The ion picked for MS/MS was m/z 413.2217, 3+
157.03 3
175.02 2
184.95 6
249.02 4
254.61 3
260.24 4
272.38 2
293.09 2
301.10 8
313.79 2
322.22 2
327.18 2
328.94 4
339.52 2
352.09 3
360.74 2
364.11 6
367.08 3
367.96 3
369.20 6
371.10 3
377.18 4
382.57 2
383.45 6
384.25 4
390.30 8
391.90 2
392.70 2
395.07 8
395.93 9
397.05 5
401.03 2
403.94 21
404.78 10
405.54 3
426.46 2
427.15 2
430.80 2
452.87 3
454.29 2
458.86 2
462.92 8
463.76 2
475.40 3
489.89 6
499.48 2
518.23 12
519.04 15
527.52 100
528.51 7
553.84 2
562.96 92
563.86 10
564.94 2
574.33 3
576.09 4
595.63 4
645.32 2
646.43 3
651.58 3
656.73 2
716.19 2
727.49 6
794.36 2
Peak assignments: 260.24 -> y2, 574.33 -> y5, 645.32 -> y6, 527.52 -> y10++, 562.96 -> y11++, 518.23 -> y10-H2O++
Candidate peptides:
#1 LAEAHAAGQELK (secure)
Chemical formula: C53H88N16O18; Intensity explained: 45%; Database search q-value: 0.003; Source protein: Cadherin domain-containing protein (Defa_25010, A0ABQ0EBK4); Precursor neutral mass: 1236.643 Da

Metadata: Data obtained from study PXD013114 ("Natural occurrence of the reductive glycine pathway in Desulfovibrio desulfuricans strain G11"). This sample is of Desulfovibrio falkowii origin. Experimental condition: strain: G11 (DSM 7057); material: cells; medium: heterotrophic (acetate/H2/CO2/sulphate); time: late exponential phase. Digestion was done with trypsin. Instrument: LTQ Orbitrap (fragmentation by CID). Fragments were measured at unit resolution, so match them within 0.5 m/z.